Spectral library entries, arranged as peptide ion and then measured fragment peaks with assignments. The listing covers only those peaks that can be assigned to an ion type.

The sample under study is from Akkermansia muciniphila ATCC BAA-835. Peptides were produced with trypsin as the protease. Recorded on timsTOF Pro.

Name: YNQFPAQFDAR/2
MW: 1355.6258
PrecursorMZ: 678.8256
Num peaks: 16
246.161 7 y2
378.175 5 a3
389.143 3 b3-NH3
402.700 3 y7^2
406.173 37 b3
508.246 5 y4
536.213 3 b4-NH3
540.270 3 y9^2
553.237 16 b4
636.302 4 y5
669.823 5 prec-H2O^2
670.310 16 prec-NH3^2
721.326 8 b6
804.397 100 y7
951.466 34 y8
1079.536 2 y9
How sure: probable

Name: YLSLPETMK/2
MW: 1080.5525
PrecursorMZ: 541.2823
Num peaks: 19
249.160 23 a2
261.125 2 y2-NH3
277.156 11 b2
310.141 3 PET-H2O internal
328.150 9 PET internal
346.177 9 b3-H2O
364.187 6 b3
379.201 11 y3
403.208 3 y7^2
450.750 2 y8-H2O^2
451.243 2 y8-NH3^2
459.257 5 b4-H2O
508.239 2 y4
587.284 7 y5-H2O
605.292 95 y5
718.372 21 y6
787.395 3 y7-H2O
805.410 100 y7
918.493 19 y8
How sure: confident